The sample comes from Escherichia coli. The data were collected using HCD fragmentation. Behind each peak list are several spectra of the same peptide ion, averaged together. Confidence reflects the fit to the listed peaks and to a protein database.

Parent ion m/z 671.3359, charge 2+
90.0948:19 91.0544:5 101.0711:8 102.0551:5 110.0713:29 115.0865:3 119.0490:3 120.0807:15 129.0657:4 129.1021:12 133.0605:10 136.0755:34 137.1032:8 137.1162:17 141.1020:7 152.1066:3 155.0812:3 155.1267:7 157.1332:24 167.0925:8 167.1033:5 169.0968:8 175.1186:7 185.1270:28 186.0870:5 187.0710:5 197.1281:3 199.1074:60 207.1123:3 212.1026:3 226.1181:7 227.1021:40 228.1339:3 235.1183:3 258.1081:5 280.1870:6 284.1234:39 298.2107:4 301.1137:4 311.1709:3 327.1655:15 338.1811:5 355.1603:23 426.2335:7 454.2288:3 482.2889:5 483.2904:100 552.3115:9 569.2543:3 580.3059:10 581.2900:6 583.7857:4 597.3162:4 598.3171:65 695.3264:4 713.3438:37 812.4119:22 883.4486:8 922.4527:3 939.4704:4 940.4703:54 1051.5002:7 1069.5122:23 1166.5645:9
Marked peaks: 101.0711: imm. Q, 102.0551: imm. E, 157.1332: a(2), 185.1270: b(2), 1166.5645: b(12)
Candidate peptides:
* AIPEGAVDN(deam)GQLR(cit), probability 0.55